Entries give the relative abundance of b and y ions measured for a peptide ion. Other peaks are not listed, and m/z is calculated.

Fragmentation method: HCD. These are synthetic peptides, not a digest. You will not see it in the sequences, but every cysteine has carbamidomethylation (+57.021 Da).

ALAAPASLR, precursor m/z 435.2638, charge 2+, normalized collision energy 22
185.1284 (40) = b2
256.1656 (45) = b3
272.1661 (21) = y5(2+)
307.6847 (5) = y6(2+)
327.2027 (20) = b4
343.2032 (2) = y7(2+)
399.7452 (3) = y8(2+)
446.2722 (2) = y4
543.3250 (100) = y5
614.3621 (28) = y6
685.3992 (96) = y7

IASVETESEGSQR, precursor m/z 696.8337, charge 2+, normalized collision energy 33
175.1190 (10) = y1
185.1284 (45) = b2
272.1605 (31) = b3
303.1775 (4) = y2
371.2289 (2) = b4
390.2096 (5) = y3
447.2310 (34) = y4
500.2715 (3) = b5
511.7229 (2) = y9(2+)
576.2736 (13) = y5
663.3057 (55) = y6
792.3483 (42) = y7
893.3959 (95) = y8
1022.4385 (100) = y9
1121.5070 (23) = y10
1208.5389 (49) = y11
1279.5760 (18) = y12

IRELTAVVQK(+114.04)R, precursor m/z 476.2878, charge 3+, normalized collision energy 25
175.1190 (6) = y1
273.1613 (6) = y3(2+)
307.1870 (2) = b5(2+)
322.6956 (31) = y4(2+)
342.7056 (6) = b6(2+)
372.2298 (12) = y5(2+)
392.2398 (10) = b7(2+)
407.7483 (3) = y6(2+)
417.2568 (21) = y2
512.3191 (4) = b4
545.3154 (87) = y3
613.3668 (11) = b5
644.3839 (91) = y4
684.4039 (100) = b6
743.4523 (12) = y5
783.4723 (77) = b7
814.4894 (6) = y6
882.5407 (12) = b8

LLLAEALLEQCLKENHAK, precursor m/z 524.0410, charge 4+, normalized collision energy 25
218.1499 (1) = y2
227.1754 (13) = b2
340.2595 (2) = b3
411.2966 (3) = b4
419.5399 (1) = y10(3+)
457.2346 (17) = y11(3+)
494.9293 (7) = y12(3+)
500.2556 (2) = y8(2+)
518.6083 (1) = y13(3+)
540.3392 (5) = b5
561.6226 (1) = y14(3+)
564.2849 (14) = y9(2+)
585.3016 (2) = y15(3+)
598.2944 (2) = y5
611.3763 (28) = b6
622.9963 (16) = y16(3+)
628.8062 (63) = y10(2+)
660.6909 (2) = y17(3+)
685.3483 (100) = y11(2+)
724.4603 (10) = b7
741.8903 (17) = y12(2+)
777.4089 (15) = y13(2+)
841.9302 (20) = y14(2+)
877.4487 (15) = y15(2+)

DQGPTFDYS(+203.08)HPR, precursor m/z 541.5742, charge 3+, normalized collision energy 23
175.1190 (1) = y1
244.0928 (100) = b2
272.1717 (33) = y2
301.1143 (24) = b3
409.2306 (10) = y3
499.2147 (2) = b5
562.7540 (1) = y7(2+)
613.2778 (1) = y8(2+)
646.2831 (4) = b6
661.8042 (29) = y9(2+)
690.3149 (92) = y10(2+)
699.3420 (1) = y4
761.3101 (5) = b7
862.4053 (2) = y5
977.4323 (3) = y6

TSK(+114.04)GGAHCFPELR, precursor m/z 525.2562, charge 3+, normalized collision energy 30
175.1190 (12) = y1
189.0870 (19) = b2
257.6528 (4) = y4(2+)
288.2030 (38) = y2
331.1870 (1) = y5(2+)
377.1855 (6) = b7(2+)
411.2024 (4) = y6(2+)
417.2456 (3) = y3
431.2249 (9) = b3
457.2009 (6) = b8(2+)
479.7318 (19) = y7(2+)
514.2984 (64) = y4
530.7351 (4) = b9(2+)
543.7611 (9) = y9(2+)
572.2719 (100) = y10(2+)
616.3049 (4) = b6
643.7828 (2) = b11(2+)
661.3668 (37) = y5
693.3408 (71) = y11(2+)
736.8568 (42) = y12(2+)
753.3638 (4) = b7
821.3975 (43) = y6
958.4564 (8) = y7
1029.4934 (1) = y8
1143.5364 (5) = y10

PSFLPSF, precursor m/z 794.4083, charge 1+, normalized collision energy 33
166.0863 (1) = y1
185.0921 (36) = b2
253.1183 (10) = y2
332.1605 (100) = b3
350.1711 (56) = y3
445.2445 (23) = b4
463.2551 (9) = y4
542.2973 (4) = b5

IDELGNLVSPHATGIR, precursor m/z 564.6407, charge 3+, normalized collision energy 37
175.1190 (11) = y1
229.1183 (67) = b2
327.6877 (39) = y6(2+)
345.2245 (6) = y3
358.1609 (37) = b3
376.2141 (27) = y7(2+)
419.7301 (16) = y8(2+)
446.2722 (14) = y4
469.2643 (7) = y9(2+)
471.2449 (3) = b4
517.3093 (28) = y5
525.8063 (5) = y10(2+)
582.8278 (2) = y11(2+)
611.3386 (5) = y12(2+)
642.3093 (6) = b6
654.3682 (15) = y6
667.8806 (1) = y13(2+)
751.4210 (74) = y7
838.4530 (100) = y8
937.5214 (49) = y9
1050.6055 (10) = y10
1164.6484 (4) = y11
1221.6698 (9) = y12

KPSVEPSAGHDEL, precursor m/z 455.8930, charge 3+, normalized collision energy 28
132.1019 (16) = y1
157.0972 (4) = b3(2+)
226.1550 (13) = b2
271.1526 (4) = b5(2+)
313.1870 (3) = b3
319.6790 (4) = b6(2+)
321.1481 (5) = y6(2+)
363.1951 (5) = b7(2+)
412.2554 (52) = b4
413.1905 (88) = y8(2+)
495.7538 (2) = b10(2+)
513.2303 (6) = y4
541.2980 (100) = b5
553.2673 (11) = b11(2+)
570.2518 (25) = y5
617.7886 (38) = b12(2+)
619.2884 (2) = y12(2+)
638.3508 (1) = b6
641.2889 (39) = y6
725.3828 (7) = b7
728.3210 (30) = y7
825.3737 (26) = y8
853.4414 (1) = b9

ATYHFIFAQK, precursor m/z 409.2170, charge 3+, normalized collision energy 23
147.1128 (11) = y1
173.0921 (20) = b2
247.1421 (6) = y4(2+)
275.1714 (7) = y2
346.2085 (18) = y3
440.7213 (1) = b7(2+)
445.7478 (63) = y7(2+)
473.2143 (5) = b4
493.2769 (46) = y4
527.2795 (100) = y8(2+)
577.8033 (100) = y9(2+)
606.3610 (17) = y5
620.2827 (10) = b5
733.3668 (7) = b6
753.4294 (52) = y6
880.4352 (5) = b7
890.4883 (10) = y7

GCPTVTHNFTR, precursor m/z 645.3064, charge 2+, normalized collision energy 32
175.1190 (6) = y1
218.0594 (28) = b2
276.1666 (2) = y2
337.6721 (2) = y5(2+)
388.1959 (5) = y6(2+)
416.1598 (2) = b4
423.2350 (4) = y3
437.7301 (6) = y7(2+)
488.2540 (9) = y8(2+)
536.7803 (100) = y9(2+)
537.2780 (35) = y4
616.7957 (2) = y10(2+)
674.3369 (21) = y5
775.3846 (61) = y6
874.4530 (25) = y7
975.5007 (18) = y8
1072.5535 (83) = y9